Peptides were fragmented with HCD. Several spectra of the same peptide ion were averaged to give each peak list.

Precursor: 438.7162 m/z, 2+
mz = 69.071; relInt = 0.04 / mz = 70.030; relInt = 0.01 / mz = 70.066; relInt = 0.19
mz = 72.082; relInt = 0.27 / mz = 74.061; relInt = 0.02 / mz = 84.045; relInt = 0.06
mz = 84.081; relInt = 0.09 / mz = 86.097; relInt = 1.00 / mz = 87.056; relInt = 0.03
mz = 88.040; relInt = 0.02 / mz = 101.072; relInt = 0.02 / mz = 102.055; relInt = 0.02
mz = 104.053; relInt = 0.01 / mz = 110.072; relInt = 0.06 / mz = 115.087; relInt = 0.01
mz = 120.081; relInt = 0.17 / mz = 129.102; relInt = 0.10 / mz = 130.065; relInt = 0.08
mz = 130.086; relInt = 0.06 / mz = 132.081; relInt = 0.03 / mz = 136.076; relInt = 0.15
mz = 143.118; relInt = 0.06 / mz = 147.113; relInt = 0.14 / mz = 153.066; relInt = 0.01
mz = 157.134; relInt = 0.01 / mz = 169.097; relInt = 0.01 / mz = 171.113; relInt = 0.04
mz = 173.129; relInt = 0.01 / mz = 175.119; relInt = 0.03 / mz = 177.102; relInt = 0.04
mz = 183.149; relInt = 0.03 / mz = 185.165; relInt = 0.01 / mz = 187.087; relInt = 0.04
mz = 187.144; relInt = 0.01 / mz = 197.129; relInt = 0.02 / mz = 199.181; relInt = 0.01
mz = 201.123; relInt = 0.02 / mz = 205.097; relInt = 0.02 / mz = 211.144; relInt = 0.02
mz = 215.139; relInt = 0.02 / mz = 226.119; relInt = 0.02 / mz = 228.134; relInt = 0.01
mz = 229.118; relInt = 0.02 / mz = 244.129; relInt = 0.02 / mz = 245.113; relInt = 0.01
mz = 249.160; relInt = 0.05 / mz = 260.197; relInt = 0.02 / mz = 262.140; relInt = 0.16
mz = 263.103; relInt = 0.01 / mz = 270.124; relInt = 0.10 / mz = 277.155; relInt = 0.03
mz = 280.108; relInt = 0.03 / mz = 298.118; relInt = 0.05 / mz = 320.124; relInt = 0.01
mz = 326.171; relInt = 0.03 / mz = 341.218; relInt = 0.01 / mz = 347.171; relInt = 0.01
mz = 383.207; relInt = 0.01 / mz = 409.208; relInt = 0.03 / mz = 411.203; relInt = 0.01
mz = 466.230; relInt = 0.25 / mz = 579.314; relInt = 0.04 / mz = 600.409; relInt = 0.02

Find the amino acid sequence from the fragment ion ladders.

The precursor m/z of 438.7162 at charge 2+ translates to a neutral mass of 875.418 Da.

y series, reading in from the C-terminus, initial value water plus a proton (19.018):
y1 147.113: +128.095 = K
y2 262.140: +115.027 = D
y3 409.208: +147.068 = F
y4 466.230: +57.022 = G
y5 579.314: +113.084 = L/I
The last y ion falls 297.11 short of MH+, which corresponds to an open gap

b series, N-terminal end first, starting from the mass of a proton (1.007):
b 298.118: +297.111 = an open gap
b 411.203: +113.085 = L/I

Sequence with mass gaps: [297.111 Da]LGFDK. L is written for L/I.

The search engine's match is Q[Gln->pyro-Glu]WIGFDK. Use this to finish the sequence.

- Q[Gln->pyro-Glu]W: calculated 297.111, observed 297.111
Peptide mass: 875.418 Da (calculated).

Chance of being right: 99%
Matched peaks: {"imm L/I": 86.097, "y4": 466.230, "imm F": 120.081, "y2": 262.140, "y1": 147.113, "y1-H2O": 129.102, "a2": 270.124, "imm K-NH3": 84.081, "y1-NH3": 130.086, "a1": 84.045, "internal-IG-CO": 143.118, "b2": 298.118, "y5": 579.314, "internal-GF-CO": 177.102, "internal-IG": 171.113, "b2-H2O": 280.108, "y3": 409.208, "internal-GF": 205.097, "y2-H2O": 244.129, "imm D": 88.040, "internal-GFD": 320.124, "internal-FD": 263.103, "b3": 411.203, "y2-NH3": 245.113}